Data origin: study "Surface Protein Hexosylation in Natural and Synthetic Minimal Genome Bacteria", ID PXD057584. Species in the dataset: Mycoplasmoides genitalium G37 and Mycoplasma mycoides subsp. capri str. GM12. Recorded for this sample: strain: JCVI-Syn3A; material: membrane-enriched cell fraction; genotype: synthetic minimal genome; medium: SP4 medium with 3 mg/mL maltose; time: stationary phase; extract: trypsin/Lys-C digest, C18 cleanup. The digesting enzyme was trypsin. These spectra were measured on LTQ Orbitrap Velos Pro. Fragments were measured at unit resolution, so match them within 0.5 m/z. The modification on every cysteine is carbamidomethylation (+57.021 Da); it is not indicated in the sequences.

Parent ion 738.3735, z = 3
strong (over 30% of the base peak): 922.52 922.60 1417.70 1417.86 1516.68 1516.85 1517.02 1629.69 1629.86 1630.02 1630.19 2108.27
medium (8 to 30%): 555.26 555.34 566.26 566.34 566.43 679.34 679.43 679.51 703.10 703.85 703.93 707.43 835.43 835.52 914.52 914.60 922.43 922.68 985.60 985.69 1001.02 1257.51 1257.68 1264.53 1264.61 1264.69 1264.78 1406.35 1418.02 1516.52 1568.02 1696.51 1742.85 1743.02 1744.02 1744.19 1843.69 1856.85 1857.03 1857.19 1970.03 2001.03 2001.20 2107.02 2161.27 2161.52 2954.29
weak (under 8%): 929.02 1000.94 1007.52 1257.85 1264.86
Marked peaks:
| m/z | ion |
|---|---|
| 566.26 | b5-H2O |
| 679.43 | b6-H2O |
| 707.43 | y6 |
| 835.52 | y8 |
| 929.02 | y17++ |
| 985.60 | y18++ |
| 1007.52 | y10 |
| 1257.68 | y12 |
| 1417.86 | y13 |
| 1516.85 | y14 |
| 1630.02 | y15 |
| 1743.02 | y16 |
| 1744.02 | y16 iso1 |
| 1857.03 | y17 |
| 1970.03 | y18 |
Peptide: ENLNLIVCHLGN(deam)GASISCIK
Confidence: fairly high
Calculated monoisotopic mass: 2212.0980 Da
Bonds covered: 10 of 19
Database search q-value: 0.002
Stretches of unproven order: E1-N2, H9-L10, G11-N12, G13-A14, S15-K20